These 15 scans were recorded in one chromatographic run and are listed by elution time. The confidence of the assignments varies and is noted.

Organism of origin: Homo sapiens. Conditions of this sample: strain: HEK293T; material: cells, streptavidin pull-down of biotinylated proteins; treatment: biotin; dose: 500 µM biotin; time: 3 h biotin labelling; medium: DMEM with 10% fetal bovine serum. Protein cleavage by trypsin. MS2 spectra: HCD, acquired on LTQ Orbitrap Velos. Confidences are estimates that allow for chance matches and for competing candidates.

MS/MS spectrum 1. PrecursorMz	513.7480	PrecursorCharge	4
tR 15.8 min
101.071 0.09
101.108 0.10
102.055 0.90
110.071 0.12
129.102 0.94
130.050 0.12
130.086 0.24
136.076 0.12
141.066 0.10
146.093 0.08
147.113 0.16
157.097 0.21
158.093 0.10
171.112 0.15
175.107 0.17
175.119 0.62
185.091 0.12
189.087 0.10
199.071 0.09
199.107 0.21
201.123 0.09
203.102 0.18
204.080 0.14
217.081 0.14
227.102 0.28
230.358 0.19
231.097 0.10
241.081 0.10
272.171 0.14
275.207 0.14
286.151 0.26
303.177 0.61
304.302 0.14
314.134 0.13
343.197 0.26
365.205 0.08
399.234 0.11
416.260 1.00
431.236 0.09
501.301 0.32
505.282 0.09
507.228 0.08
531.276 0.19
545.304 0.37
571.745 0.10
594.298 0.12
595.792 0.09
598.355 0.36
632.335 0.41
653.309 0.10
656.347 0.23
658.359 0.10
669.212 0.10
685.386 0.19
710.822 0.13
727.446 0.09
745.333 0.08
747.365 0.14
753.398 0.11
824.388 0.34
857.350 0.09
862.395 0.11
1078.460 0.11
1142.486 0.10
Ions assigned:
- 175.119: y1 +R
- 303.177: y2 +Q
- 416.260: y3 +L
- 545.304: y4 +E
- 632.335: y5 +S
- 747.365: y6 +D
- 862.395: y7 +D
- 343.197: b3 +KVD
- 431.236: b8++
- 531.276: b10++ +AE
- 595.792: b11++ +E
- 653.309: b12++ +D
- 710.822: b13++ +D
- 158.093: y1-NH3
- 286.151: y2-NH3
- 399.234: y3-NH3
- 745.333: b14-H2O++
- 101.108: a1
- 365.205: internal HRA
- 101.071: immonium Q
- 102.055: immonium E
- 110.071: immonium H
Call: KVDHRAPGAEEDDSELQR
Probability correct: 99%
Alternatives: -
Intensity explained: 46% | Residues whose order the peaks leave open: K1-D3, H4-G8, A9-E10

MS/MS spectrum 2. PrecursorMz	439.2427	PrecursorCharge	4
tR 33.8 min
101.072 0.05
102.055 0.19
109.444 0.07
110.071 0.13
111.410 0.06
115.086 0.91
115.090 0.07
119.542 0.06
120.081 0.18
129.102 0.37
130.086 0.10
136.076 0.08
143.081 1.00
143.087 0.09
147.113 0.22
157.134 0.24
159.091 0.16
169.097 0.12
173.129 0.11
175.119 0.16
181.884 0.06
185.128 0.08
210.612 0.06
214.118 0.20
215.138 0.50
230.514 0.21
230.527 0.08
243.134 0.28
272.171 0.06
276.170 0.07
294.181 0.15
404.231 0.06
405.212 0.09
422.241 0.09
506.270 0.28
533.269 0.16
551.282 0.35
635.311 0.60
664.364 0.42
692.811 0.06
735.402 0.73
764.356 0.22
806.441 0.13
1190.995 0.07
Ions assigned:
- 147.113: y1 +K
- 664.364: y12++
- 735.402: y14++ +AA
- 806.441: y16++ +AA
- 143.081: b2 +AA
- 214.118: b3 +A
- 129.102: y1-H2O
- 130.086: y1-NH3
- 115.086: a2
- 157.134: internal AL-CO
- 169.097: internal AP
- 185.128: internal AL
- 215.138: internal LE-CO
- 243.134: internal LE
- 101.072: immonium Q
- 102.055: immonium E
- 159.091: immonium W
Call: AAAAAAALESWQAAAPRK
Probability correct: 90%
Alternatives: -
Intensity explained: 61% | Residues whose order the peaks leave open: A7-R17

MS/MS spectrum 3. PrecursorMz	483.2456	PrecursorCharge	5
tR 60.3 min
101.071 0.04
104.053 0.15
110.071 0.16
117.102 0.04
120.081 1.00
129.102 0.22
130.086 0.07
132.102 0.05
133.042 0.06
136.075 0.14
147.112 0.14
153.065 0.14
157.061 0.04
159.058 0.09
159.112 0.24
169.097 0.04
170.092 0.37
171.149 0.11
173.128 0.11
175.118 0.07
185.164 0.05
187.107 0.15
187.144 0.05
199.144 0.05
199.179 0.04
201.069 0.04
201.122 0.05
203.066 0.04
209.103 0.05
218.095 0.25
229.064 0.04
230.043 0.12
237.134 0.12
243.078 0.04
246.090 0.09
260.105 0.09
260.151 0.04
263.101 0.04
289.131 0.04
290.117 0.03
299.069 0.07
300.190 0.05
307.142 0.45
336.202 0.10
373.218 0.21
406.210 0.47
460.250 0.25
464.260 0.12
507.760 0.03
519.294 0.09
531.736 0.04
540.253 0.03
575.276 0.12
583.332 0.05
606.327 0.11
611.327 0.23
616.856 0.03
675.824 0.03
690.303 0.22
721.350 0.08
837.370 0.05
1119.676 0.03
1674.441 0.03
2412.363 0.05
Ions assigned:
- 147.112: y1 +K
- 307.142: y2 +C[+57.0215]
- 406.210: y3 +V
- 519.294: y4 +L
- 260.151: y4++
- 606.327: y5 +S
- 721.350: y6 +D
- 246.090: b2 +NM
- 129.102: y1-H2O
- 130.086: y1-NH3
- 289.131: y2-H2O
- 290.117: y2-NH3
- 229.064: b2-NH3
- 218.095: a2
- 300.190: internal SVI
- 104.053: immonium M
- 110.071: immonium H
- 133.042: immonium C(cam)
Call: NMSVIAHVDHGKSTLTDSLVC[+57.0215]K
Probability correct: 90%
Alternatives: -
Intensity explained: 33% | Residues whose order the peaks leave open: N1-M2, S3-T16

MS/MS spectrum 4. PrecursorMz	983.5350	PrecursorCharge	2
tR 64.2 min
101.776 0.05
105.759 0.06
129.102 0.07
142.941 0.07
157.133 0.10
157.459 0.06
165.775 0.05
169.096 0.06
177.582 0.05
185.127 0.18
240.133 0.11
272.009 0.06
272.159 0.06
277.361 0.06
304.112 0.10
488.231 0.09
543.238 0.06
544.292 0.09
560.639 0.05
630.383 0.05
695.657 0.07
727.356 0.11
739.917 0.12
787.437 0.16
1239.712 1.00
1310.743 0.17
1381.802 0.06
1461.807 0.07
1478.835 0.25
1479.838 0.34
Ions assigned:
- 787.437: y8
- 1239.712: y12
- 1310.743: y13 +A
- 1478.835: y15 +PA
- 739.917: y15++
- 185.127: b2 +AL
- 272.159: b3 +S
- 488.231: b5 +TD
- 727.356: b8 +PAA
- 1461.807: y15-NH3
- 157.133: a2
- 169.096: internal PA
- 240.133: internal PAA
- 304.112: internal STD
- 1479.838: y15 13C
Call: ALSTDPAAPNLKSQLAAAAR
Probability correct: 90%
Alternatives: -
Intensity explained: 76% | Residues whose order the peaks leave open: A1-L2, T4-D5, P6-A7, P9-K12, S13-R20

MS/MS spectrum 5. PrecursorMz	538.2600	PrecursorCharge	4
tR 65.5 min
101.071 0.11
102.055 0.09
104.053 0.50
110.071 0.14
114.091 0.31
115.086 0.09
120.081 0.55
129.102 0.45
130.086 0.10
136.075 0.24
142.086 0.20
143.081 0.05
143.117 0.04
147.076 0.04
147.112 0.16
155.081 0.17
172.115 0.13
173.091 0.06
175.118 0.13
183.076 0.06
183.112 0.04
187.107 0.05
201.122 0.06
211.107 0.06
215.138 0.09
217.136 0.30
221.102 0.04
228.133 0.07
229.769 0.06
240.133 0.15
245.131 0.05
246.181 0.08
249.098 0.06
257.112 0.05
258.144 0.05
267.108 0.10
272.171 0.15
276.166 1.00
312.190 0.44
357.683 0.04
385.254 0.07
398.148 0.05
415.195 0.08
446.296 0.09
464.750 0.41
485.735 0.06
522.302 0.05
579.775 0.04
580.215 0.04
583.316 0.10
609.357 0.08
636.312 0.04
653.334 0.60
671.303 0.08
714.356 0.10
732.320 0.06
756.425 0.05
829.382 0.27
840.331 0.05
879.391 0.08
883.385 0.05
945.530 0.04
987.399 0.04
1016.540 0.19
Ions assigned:
- 175.118: y1 +R
- 276.166: y2 +T
- 464.750: y8++
- 579.775: y10++ +DD
- 636.312: y11++ +L
- 245.131: b2 +ML
- 732.320: b6
- 879.391: b7 +F
- 217.136: a2
- 653.334: internal PGLRND
- 102.055: immonium E
- 104.053: immonium M
- 120.081: immonium F
Call: MLEKDDFLDDPGLRNDTR
Probability correct: 90%
Alternatives: -
Intensity explained: 42% | Residues whose order the peaks leave open: M1-L2, E3-D6, P11-D16

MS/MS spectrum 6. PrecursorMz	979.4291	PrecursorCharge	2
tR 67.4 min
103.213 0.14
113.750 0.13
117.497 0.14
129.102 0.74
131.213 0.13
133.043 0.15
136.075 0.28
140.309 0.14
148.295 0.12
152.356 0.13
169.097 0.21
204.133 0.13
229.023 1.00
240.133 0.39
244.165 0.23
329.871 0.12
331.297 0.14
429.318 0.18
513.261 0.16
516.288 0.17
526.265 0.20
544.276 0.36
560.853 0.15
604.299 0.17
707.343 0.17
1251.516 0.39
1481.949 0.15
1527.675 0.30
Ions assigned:
- 204.133: y2 +GK
- 604.299: y6
- 1251.516: y12
- 1527.675: y14 +LY
- 544.276: b4
- 707.343: b5 +Y
- 129.102: y1-H2O
- 526.265: b4-H2O
- 136.075: immonium Y
Call: [+42.0106]-MEKLYSENEGMASNQGK
Probability correct: 90%
Alternatives: -
Intensity explained: 41% | Residues whose order the peaks leave open: M1-K3, S6-M11, A12-Q15, G16-K17

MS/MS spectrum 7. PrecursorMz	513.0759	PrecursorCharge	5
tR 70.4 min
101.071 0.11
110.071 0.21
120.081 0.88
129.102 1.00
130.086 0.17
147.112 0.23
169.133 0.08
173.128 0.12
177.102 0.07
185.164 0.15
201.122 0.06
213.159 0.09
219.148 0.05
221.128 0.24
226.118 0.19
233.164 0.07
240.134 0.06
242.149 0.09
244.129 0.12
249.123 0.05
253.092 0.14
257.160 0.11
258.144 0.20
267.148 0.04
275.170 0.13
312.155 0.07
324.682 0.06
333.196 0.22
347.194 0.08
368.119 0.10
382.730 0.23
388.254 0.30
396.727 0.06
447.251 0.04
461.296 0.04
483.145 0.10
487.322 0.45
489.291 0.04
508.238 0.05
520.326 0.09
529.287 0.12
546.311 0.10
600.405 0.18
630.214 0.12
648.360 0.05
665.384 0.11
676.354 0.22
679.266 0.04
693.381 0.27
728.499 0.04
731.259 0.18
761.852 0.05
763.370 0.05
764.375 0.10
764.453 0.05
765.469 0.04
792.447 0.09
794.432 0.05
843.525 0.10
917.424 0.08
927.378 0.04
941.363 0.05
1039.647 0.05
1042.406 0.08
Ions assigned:
- 843.525: y7
- 1039.647: y9 +VP
- 520.326: y9++
- 761.852: b13++
- 177.102: a2
- 101.071: immonium Q
- 120.081: immonium F
Call: FGQLGLNDENDRYVPNLLKSLR
Probability correct: 45%
Alternatives: QIPAYYKIFDNIDRSVIYSQK, 15%; something else, 40%
Different peptides fit this precursor.

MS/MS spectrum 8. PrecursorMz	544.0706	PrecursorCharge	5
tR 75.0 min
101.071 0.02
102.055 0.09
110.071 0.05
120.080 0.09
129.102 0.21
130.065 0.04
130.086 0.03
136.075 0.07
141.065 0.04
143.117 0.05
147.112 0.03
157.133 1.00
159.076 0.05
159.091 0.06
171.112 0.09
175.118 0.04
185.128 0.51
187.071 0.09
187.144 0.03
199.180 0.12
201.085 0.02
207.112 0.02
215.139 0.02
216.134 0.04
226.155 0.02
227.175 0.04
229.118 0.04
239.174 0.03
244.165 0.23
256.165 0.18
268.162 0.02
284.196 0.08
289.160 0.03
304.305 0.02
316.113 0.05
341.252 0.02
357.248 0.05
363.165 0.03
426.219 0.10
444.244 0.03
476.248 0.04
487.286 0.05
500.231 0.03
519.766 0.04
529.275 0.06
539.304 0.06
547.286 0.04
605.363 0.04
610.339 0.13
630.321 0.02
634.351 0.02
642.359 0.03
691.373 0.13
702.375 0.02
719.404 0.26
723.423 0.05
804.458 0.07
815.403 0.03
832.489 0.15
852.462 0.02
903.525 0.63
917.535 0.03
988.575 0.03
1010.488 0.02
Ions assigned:
- 175.118: y1 +R
- 289.160: y2 +N
- 426.219: y3 +H
- 539.304: y4 +I
- 610.339: y5 +A
- 723.423: y6 +L
- 852.462: y7 +E
- 519.766: y9++ +GE
- 216.134: b2 +SK
- 444.244: b4 +LD
- 630.321: b5 +W
- 102.055: immonium E
- 110.071: immonium H
- 120.080: immonium F
- 159.091: immonium W
Call: SKLDWESFKEEEGIGEELAIHNR
Probability correct: 90%
Alternatives: -
Intensity explained: 15% | Residues whose order the peaks leave open: S1-K2, L3-D4, E6-I14, G15-E16

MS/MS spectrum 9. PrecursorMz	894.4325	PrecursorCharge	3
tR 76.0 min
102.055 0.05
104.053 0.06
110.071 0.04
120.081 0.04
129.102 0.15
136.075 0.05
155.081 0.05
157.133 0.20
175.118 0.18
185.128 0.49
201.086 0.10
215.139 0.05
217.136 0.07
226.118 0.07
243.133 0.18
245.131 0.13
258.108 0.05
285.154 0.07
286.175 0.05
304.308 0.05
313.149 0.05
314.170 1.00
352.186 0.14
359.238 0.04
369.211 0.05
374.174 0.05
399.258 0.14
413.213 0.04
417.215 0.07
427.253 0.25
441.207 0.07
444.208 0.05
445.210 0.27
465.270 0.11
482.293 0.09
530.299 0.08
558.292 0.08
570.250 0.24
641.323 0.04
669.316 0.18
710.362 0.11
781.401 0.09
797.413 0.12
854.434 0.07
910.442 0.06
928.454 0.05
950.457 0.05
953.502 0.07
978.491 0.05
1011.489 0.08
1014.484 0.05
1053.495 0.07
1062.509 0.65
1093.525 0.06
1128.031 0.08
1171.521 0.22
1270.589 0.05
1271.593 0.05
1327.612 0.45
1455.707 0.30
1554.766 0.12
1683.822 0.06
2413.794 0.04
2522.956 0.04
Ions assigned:
- 175.118: y1 +R
- 359.238: y3 +AL
- 710.362: y6 +GMY
- 781.401: y7 +A
- 910.442: y8 +E
- 1011.489: y9 +T
- 1171.521: y10 +C[+57.0215]
- 1270.589: y11 +V
- 1327.612: y12 +G
- 1455.707: y13 +K
- 1554.766: y14 +V
- 1683.822: y15 +E
- 1062.509: y21++
- 1128.031: y22++ +M
- 185.128: b2 +IA
- 314.170: b3 +E
- 427.253: b4 +L
- 558.292: b5 +M
- 157.133: a2
- 286.175: a3
- 399.258: a4
- 530.299: a5
- 155.081: internal PG
- 201.086: internal AE
- 215.139: internal EL-CO
- 217.136: internal LM-CO
- 226.118: internal PGA
- 243.133: internal EL
- 245.131: internal LM
- 258.108: internal GAE
- 313.149: internal PGAS
- 374.174: internal ELM
- 441.207: internal PGASGA
- 445.210: internal AELM
- 102.055: immonium E
- 104.053: immonium M
- 136.075: immonium Y
- 1271.593: y11 13C
Call: IAELMPGASGAEVKGVC[+57.0215]TEAGMYALR
Probability correct: 90%
Alternatives: -
Intensity explained: 75% | Residues whose order the peaks leave open: I1-A2, P6-A11, G21-Y23, A24-L25

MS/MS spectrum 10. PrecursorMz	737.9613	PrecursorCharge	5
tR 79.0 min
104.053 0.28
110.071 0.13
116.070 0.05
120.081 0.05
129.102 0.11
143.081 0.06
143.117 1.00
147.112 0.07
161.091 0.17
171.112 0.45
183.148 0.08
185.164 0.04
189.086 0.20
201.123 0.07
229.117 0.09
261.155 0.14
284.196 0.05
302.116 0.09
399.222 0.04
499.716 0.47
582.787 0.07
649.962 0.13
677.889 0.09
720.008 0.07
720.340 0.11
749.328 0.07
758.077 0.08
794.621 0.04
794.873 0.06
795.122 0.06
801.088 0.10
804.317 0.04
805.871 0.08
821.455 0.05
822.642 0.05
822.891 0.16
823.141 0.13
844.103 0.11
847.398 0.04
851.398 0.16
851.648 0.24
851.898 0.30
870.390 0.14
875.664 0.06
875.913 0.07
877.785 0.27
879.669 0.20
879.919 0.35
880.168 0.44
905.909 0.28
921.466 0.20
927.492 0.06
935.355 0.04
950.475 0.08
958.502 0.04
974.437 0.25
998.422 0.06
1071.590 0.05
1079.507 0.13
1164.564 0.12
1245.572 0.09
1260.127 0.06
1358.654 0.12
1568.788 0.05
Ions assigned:
- 998.422: y7
- 499.716: y7++
- 749.328: y12++
- 805.871: y13++ +L
- 870.390: y14++ +E
- 905.909: y15++ +A
- 974.437: y16++ +H
- 649.962: y16+++
- 1079.507: y18++ +PI
- 720.008: y18+++
- 171.112: b2 +AV
- 284.196: b3 +I
- 399.222: b4 +D
- 143.117: a2
- 110.071: immonium H
- 120.081: immonium F
- 720.340: y18+++ 13C
Call: AVIDLNNRWFNGQPIHAELSPVTDFREAC[+57.0215]C[+57.0215]R
Probability correct: 90%
Alternatives: -
Intensity explained: 39% | Residues whose order the peaks leave open: A1-V2, L5-Q13, P14-I15, S20-D24, F25-R31

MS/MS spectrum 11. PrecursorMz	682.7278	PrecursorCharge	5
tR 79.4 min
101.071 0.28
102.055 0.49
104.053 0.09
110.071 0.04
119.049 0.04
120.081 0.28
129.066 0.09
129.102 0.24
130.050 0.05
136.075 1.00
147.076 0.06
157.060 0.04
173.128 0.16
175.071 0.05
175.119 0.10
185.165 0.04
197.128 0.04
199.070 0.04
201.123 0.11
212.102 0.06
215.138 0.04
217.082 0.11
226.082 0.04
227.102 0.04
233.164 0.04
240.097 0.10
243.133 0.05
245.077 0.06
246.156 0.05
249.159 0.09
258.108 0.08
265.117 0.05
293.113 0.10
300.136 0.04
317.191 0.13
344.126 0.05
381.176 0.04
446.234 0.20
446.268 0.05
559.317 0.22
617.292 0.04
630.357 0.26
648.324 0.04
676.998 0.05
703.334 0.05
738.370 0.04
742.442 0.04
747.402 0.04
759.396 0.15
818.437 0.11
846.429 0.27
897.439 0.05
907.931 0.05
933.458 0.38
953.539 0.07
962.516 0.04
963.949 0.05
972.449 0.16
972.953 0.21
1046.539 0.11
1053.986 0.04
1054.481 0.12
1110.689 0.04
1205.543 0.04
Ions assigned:
- 175.119: y1 +R
- 246.156: y2 +A
- 317.191: y3 +A
- 446.234: y4 +E
- 559.317: y5 +L
- 630.357: y6 +A
- 759.396: y7 +E
- 846.429: y8 +S
- 933.458: y9 +S
- 1046.539: y10 +L
- 818.437: b7
- 907.931: b16++
- 972.449: b17++ +E
- 1053.986: b18++ +Y
- 147.076: internal SS-CO
- 157.060: internal SS-H2O
- 173.128: internal LS-CO
- 175.071: internal SS
- 199.070: internal SE-H2O
- 201.123: internal LS
- 215.138: internal LE-CO
- 217.082: internal SE
- 240.097: internal EQ-H2O
- 243.133: internal LE
- 245.077: internal DE
- 258.108: internal EQ
- 265.117: internal EY-CO
- 293.113: internal EY
- 101.071: immonium Q
- 102.055: immonium E
- 104.053: immonium M
- 110.071: immonium H
- 120.081: immonium F
- 136.075: immonium Y
- 972.953: b17++ 13C
Call: KAKVDEFPLC[+57.0215]GHMVSDEYEQLSSEALEAAR
Probability correct: 90%
Alternatives: -
Intensity explained: 78% | Residues whose order the peaks leave open: K1-F7, P8-D16, E19-Q20

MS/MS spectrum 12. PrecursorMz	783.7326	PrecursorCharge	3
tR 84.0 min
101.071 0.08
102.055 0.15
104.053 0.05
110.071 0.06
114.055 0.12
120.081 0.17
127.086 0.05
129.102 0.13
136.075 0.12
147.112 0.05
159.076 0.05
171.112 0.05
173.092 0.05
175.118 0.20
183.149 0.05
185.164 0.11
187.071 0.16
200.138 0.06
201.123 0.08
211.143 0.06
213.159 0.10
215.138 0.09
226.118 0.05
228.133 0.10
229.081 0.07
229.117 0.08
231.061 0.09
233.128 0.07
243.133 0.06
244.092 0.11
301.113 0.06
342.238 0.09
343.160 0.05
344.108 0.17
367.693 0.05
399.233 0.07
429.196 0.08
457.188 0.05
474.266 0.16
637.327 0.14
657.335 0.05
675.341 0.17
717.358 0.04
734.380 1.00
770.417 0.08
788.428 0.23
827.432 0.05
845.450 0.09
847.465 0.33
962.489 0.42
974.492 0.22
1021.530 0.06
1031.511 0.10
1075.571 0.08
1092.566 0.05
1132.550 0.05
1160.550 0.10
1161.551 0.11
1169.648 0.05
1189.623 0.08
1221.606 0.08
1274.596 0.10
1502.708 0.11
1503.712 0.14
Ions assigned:
- 175.118: y1 +R
- 474.266: y4 +GLE
- 637.327: y5 +Y
- 734.380: y6 +P
- 367.693: y6++
- 847.465: y7 +L
- 962.489: y8 +D
- 1075.571: y9 +L
- 1189.623: y10 +N
- 243.133: b2 +EL
- 399.233: b3 +R
- 675.341: b5 +FE
- 788.428: b6 +I
- 845.450: b7 +G
- 974.492: b8 +E
- 1031.511: b9 +G
- 1160.550: b10 +E
- 1274.596: b11 +N
- 1502.708: b13 +LD
- 717.358: y6-NH3
- 657.335: b5-H2O
- 770.417: b6-H2O
- 827.432: b7-H2O
- 102.055: a1
- 215.138: a2
- 159.076: internal GE-CO
- 171.112: internal IG
- 183.149: internal LP-CO
- 187.071: internal GE
- 200.138: internal NL-CO
- 201.123: internal LD-CO
- 211.143: internal LP
- 228.133: internal NL
- 229.117: internal LD
- 244.092: internal EN
- 301.113: internal GEN
- 343.160: internal NLD
- 429.196: internal EIGE
- 120.081: immonium F
- 136.075: immonium Y
- 1161.551: b10 13C
- 1503.712: b13 13C
Call: ELRFEIGEGENLDLPYGLER
Probability correct: 99%
Alternatives: -
Intensity explained: 77% | Residues whose order the peaks leave open: E1-L2, F4-E5, G17-E19

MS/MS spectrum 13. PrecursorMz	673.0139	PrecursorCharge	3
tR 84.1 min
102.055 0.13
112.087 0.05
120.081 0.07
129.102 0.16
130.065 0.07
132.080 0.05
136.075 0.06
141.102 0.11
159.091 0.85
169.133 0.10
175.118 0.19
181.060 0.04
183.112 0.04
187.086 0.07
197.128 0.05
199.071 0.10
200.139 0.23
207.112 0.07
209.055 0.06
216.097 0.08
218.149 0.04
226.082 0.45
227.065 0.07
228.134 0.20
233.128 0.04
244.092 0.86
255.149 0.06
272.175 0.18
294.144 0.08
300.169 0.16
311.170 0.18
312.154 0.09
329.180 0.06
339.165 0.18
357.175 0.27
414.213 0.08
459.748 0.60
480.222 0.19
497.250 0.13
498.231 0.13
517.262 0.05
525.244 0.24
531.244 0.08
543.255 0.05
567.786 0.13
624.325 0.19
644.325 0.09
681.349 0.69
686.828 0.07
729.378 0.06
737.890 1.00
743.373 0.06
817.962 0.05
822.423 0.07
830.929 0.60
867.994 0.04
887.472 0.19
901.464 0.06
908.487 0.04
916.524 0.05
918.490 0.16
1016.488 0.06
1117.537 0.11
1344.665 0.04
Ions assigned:
- 175.118: y1 +R
- 918.490: y8
- 459.748: y8++
- 517.262: y9++ +D
- 567.786: y10++ +T
- 624.325: y11++ +L
- 681.349: y12++ +N
- 737.890: y13++ +L
- 830.929: y14++ +W
- 887.472: y15++ +L
- 244.092: b2 +EN
- 357.175: b3 +L
- 543.255: b4 +W
- 531.244: y4-NH3
- 644.325: y5-NH3
- 901.464: y8-NH3
- 1016.488: y9-NH3
- 1117.537: y10-NH3
- 1344.665: y12-NH3
- 729.378: y13-NH3++
- 822.423: y14-NH3++
- 226.082: b2-H2O
- 227.065: b2-NH3
- 339.165: b3-H2O
- 525.244: b4-H2O
- 102.055: a1
- 216.097: a2
- 329.180: a3
- 200.139: internal NL-CO
- 228.134: internal NL
- 272.175: internal LW-CO
- 300.169: internal LW
- 414.213: internal NLW
- 112.087: immonium R-NH3
- 159.091: immonium W
Call: ENLWLNLTDGSILC[+57.0215]GRR
Probability correct: 99%
Alternatives: -
Intensity explained: 79% | Residues whose order the peaks leave open: E1-N2, G10-R16

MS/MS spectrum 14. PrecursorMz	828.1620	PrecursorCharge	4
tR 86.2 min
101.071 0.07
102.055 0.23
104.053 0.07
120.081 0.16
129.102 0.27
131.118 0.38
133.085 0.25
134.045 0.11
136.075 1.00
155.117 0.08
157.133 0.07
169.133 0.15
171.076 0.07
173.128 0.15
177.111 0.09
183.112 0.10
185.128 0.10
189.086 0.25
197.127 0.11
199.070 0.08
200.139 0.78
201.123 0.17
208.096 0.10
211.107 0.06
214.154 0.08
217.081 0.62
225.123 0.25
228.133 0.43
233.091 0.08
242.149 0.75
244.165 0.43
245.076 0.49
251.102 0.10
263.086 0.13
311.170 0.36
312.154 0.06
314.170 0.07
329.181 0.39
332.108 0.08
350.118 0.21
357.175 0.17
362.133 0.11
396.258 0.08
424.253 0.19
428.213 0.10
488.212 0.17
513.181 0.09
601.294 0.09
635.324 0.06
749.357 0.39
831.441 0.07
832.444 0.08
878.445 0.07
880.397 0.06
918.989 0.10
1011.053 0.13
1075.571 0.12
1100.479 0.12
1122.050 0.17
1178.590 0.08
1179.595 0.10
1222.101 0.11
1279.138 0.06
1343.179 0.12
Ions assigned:
- 134.045: y1 +D
- 263.086: y2 +E
- 350.118: y3 +S
- 513.181: y4 +Y
- 242.149: b2 +IQ
- 329.181: b3 +S
- 245.076: y2-H2O
- 332.108: y3-H2O
- 225.123: b2-NH3
- 311.170: b3-H2O
- 312.154: b3-NH3
- 424.253: b4-H2O
- 831.441: b16-NH3++
- 214.154: a2
- 357.175: internal AGDI
- 488.212: internal PFAGD
- 601.294: internal PFAGDI
- 101.071: immonium Q
- 102.055: immonium E
- 104.053: immonium M
- 120.081: immonium F
- 136.075: immonium Y
Call: IQSLPDLSRLPNVTGSHMHLPFAGDIYSED
Probability correct: 60%
Alternatives: something else, 40%

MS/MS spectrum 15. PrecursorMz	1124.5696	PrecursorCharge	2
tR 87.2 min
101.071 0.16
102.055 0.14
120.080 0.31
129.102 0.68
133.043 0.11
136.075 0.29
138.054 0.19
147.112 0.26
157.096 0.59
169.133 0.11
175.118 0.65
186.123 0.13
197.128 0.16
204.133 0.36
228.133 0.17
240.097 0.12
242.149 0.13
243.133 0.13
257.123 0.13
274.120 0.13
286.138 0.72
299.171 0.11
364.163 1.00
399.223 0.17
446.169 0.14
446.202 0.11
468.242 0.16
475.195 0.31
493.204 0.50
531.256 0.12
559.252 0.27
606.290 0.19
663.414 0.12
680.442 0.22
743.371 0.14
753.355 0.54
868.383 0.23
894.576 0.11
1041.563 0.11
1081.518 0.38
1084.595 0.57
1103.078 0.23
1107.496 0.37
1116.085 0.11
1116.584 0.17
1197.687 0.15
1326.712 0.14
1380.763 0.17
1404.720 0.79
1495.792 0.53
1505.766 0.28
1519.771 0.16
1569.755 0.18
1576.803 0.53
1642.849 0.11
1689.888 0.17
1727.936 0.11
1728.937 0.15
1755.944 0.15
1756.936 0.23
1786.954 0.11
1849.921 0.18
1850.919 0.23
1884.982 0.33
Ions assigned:
- 147.112: y1 +K
- 204.133: y2 +G
- 364.163: y3 +C[+57.0215]
- 493.204: y4 +E
- 606.290: y5 +L
- 753.355: y6 +F
- 868.383: y7 +D
- 1404.720: y12
- 1505.766: y13 +T
- 1576.803: y14 +A
- 1689.888: y15 +I
- 1849.921: y16 +C[+57.0215]
- 157.096: b2 +GV
- 286.138: b3 +E
- 399.223: b4 +I
- 559.252: b5 +C[+57.0215]
- 743.371: b7 +IA
- 1380.763: b13
- 1495.792: b14 +D
- 1642.849: b15 +F
- 1755.944: b16 +L
- 1884.982: b17 +E
- 186.123: y2-H2O
- 475.195: y4-H2O
- 129.102: a2
- 531.256: a5
- 1727.936: a16
- 243.133: internal EI
- 274.120: internal IC[+57.0215]
- 446.202: internal C[+57.0215]IAT
- 102.055: immonium E
- 120.080: immonium F
- 133.043: immonium C(cam)
- 1728.937: a16 13C
- 1756.936: b16 13C
- 1850.919: y16 13C
Call: GVEIC[+57.0215]IATPGRLIDFLEC[+57.0215]GK
Probability correct: 90%
Alternatives: -
Intensity explained: 66% | Residues whose order the peaks leave open: G1-V2, P9-I13